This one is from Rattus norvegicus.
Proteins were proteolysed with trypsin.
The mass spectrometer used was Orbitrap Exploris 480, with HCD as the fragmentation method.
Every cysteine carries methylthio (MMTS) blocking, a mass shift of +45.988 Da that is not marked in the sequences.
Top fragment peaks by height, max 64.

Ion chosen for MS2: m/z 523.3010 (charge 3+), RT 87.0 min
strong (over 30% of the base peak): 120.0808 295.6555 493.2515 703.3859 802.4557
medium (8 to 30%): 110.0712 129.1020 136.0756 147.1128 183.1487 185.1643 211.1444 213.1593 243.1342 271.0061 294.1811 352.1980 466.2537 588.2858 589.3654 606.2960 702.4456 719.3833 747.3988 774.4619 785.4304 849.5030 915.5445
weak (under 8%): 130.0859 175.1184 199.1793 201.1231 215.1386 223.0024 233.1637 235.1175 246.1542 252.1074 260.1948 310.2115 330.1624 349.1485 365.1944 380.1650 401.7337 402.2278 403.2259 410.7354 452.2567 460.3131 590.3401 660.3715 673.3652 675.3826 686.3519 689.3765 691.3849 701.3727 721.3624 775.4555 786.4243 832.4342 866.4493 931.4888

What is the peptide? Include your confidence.
* HPVQGSLFIESLIK, secure, 99%

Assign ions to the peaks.
Imm-H at 110.0712 | Imm-F at 120.0808 | y1-H2O at 129.1020 | y1-NH3 at 130.0859 | y1 at 147.1128 | b2 at 235.1175 | y2 at 260.1948 | y4 at 460.3131 | b6-H2O at 588.2858 | y5 at 589.3654 | b6 at 606.2960 | a7 at 691.3849 | b7-H2O at 701.3727 | y6 at 702.4456 | b7 at 719.3833 | y7 at 849.5030 | b8 at 866.4493